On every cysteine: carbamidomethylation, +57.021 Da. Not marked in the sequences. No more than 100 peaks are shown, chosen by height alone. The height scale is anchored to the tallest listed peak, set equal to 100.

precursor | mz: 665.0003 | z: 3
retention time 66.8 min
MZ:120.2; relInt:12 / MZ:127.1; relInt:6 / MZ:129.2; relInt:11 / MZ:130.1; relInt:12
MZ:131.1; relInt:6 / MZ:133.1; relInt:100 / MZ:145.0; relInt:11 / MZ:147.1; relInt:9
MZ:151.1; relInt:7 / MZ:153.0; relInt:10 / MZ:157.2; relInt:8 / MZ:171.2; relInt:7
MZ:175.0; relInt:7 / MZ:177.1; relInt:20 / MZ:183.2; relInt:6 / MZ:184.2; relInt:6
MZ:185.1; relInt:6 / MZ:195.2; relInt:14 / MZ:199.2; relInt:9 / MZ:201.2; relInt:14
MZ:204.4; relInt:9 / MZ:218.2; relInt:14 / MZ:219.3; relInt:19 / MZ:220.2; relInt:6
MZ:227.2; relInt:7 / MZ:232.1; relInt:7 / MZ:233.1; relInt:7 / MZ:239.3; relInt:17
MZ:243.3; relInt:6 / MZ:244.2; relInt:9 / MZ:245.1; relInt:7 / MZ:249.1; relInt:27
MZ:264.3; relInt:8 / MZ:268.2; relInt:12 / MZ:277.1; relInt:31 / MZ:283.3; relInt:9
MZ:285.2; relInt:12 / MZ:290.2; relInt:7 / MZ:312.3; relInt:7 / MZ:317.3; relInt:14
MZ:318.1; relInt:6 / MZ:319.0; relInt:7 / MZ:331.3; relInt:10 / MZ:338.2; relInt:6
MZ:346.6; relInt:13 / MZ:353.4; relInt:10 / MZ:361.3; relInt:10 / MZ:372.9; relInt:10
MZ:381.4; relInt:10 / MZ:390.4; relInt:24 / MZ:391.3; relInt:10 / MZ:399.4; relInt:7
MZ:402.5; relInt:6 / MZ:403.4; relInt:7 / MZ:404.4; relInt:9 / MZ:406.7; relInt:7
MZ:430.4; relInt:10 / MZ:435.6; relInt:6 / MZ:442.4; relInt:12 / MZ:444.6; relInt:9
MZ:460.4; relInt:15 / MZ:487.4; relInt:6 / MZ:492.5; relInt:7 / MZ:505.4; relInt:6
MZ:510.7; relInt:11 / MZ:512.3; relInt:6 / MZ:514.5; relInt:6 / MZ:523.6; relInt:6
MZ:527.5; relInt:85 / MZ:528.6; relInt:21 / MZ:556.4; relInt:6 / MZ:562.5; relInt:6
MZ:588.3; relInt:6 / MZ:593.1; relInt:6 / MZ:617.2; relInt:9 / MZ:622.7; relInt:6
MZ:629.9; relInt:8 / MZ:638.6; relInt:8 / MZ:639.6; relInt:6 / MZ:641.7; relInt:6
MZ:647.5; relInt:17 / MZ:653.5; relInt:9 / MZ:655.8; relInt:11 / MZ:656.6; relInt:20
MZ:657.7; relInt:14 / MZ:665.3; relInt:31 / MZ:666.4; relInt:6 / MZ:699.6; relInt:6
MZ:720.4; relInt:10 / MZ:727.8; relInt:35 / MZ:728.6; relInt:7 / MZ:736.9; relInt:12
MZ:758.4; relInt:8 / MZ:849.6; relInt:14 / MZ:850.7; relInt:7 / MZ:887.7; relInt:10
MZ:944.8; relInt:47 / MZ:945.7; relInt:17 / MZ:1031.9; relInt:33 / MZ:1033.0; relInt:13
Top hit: FELLGCELSGCAEPLGLK
Reliability: very high, 99%
Mods: only the fixed ones; Formula: C87H141N21O28S2; Intensity explained: 36%; Bonds covered: 13 of 17; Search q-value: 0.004; Neutral mass: 1991.979 Da
Peak identities: immonium F 120.2 | y1-H2O 129.2 | y1 147.1 | y5++ 264.3 | b2 277.1 | y3 317.3 | b3 390.4 | y4 430.4 | y8++ 444.6 | y5 527.5 | y5 iso1 528.6 | y6-H2O 638.6 | y6 656.6 | b6 720.4 | y7 727.8 | y7 iso1 728.6 | b7 849.6 | b7 iso1 850.7 | y8 887.7 | y9 944.8 | y9 iso1 945.7 | y10 1031.9 | y10 iso1 1033.0

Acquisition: Sample origin: Sus scrofa domesticus. Sample conditions: strain: Yorkshire; material: seminal plasma extracellular vesicles; extract: ultracentrifugation-isolated vesicles, urea lysis, FASP trypsin digest. Protein cleavage by trypsin. Instrument: Orbitrap Fusion (fragmentation by HCD). Low-resolution MS/MS; allow 0.5 m/z on fragment masses.